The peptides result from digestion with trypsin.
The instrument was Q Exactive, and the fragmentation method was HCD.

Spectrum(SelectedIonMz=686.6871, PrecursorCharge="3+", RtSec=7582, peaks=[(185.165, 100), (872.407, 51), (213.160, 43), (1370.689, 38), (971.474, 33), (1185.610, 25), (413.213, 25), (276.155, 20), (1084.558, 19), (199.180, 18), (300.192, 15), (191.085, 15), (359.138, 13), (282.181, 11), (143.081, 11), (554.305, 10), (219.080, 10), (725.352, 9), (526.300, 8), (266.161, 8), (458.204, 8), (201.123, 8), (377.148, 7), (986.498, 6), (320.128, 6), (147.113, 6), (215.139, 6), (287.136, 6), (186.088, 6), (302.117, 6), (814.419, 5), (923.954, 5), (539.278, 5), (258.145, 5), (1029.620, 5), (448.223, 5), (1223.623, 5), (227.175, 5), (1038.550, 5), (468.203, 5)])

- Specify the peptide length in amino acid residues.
  18 residues.

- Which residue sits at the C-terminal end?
  Glutamate [E].

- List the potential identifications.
  1. VLSMTGVGQTLVWC[+57.0215]LHKE (prob. 99%)

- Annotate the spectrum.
  y2 276.155; y3 413.213; y4 526.300; y6 872.407; y7 971.474; y8 1084.558; y9 1185.610; y11 1370.689; y14^2+ 814.419; b2 213.160; b3 300.192; y2-H2O 258.145; b3-H2O 282.181; a2 185.165; GQ internal 186.088; SM-CO internal 191.085; LS internal 201.123; TL internal 215.139; SM internal 219.080; HK internal 266.161; GQT internal 287.136; SMT-H2O internal 302.117; SMT internal 320.128; SMTG internal 377.148; C[+57.0215]LHK internal 539.278

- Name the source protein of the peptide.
  GTP cyclohydrolase 1 feedback regulatory protein (Gchfr, P70552), residues 67 to 84.

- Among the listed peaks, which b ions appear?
  b2 and b3.